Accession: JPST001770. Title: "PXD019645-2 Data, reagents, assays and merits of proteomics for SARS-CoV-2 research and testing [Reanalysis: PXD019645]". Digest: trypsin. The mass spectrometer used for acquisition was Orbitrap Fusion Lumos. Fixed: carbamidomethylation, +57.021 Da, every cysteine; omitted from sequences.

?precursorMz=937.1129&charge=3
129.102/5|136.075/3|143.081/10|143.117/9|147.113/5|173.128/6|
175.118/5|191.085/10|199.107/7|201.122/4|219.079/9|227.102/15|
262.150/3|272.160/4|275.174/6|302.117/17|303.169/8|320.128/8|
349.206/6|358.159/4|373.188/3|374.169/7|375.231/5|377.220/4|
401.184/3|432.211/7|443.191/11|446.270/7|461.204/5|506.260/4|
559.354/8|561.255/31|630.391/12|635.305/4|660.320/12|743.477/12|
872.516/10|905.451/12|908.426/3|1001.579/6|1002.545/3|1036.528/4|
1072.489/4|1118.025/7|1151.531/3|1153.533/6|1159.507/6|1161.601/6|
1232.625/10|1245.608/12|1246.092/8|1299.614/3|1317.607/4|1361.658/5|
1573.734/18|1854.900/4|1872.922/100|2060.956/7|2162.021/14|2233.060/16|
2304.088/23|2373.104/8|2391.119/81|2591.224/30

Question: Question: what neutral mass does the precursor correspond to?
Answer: The neutral mass is 2808.317 Da, from (m/z − 1.00728) × 3.

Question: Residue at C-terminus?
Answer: Arginine (R)

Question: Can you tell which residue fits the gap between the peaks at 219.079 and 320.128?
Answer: For a gap of 101.049, the match is threonine (T), with residue mass 101.048.

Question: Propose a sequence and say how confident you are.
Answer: SMTVSAATRPGEEMEACEELALALSR [almost certain]

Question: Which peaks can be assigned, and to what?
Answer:
int. AA	143.081
int. TV-CO	173.128
y1	175.118
a2	191.085
int. TV	201.122
b2	219.079
y2	262.150
int. ALS	272.160
b3-H2O	302.117
b3	320.128
y3	375.231
b4-H2O	401.184
y4	446.270
y5	559.354
y6	630.391
y7	743.477
y8	872.516
b9	905.451
y10	1161.601
y11	1232.625
y23++	1245.608
b13	1317.607
y12	1361.658
y18	2060.956
y19	2162.021
y20	2233.060
y21	2304.088
y22-H2O	2373.104
y22	2391.119
y24	2591.224

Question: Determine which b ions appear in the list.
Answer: b2, b3, b9 and b13.